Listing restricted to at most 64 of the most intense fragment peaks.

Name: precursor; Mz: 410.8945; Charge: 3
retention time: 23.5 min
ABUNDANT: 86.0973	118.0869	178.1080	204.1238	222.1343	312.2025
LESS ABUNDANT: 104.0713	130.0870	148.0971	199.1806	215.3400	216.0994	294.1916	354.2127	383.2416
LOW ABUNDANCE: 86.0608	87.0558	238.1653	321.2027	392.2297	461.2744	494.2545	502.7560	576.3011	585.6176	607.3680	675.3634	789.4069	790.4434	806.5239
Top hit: ILNTNVDGKEK - 0.99
Modifications: none
Precursor error: +0.1 ppm
Bonds covered: 5 of 10
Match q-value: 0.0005
Source protein: 40S ribosomal protein S18, putative (PF3D7_1126200, Q8IIA2)
Location: 17-27
Organism: Plasmodium falciparum
Neutral mass: 1229.662 Da
Fragment ions:
461.2744 → y4
576.3011 → y5
675.3634 → y6
789.4069 → y7
502.7560 → y9^2
130.0870 → y1-NH3
222.1343 → y4-H2O^2
199.1806 → a2
86.0973 → L/I immonium
87.0558 → N immonium

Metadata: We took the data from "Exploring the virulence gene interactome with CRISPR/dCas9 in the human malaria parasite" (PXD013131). Source organism: Plasmodium falciparum 3D7. The study identifies proteins associated with var virulence gene regulatory elements in Plasmodium falciparum by targeting a tagged, catalytically inactive Cas9 to var promoters or introns, cross-linking, and immunoprecipitating chromatin for label-free proteomics. A non-targeted dCas9 strain served as background control, with replicate immunoprecipitations per strain. Recorded for this sample: strain: 3D7. Enzyme used for proteolysis: trypsin. Run on Q Exactive HF-X, fragmented with HCD.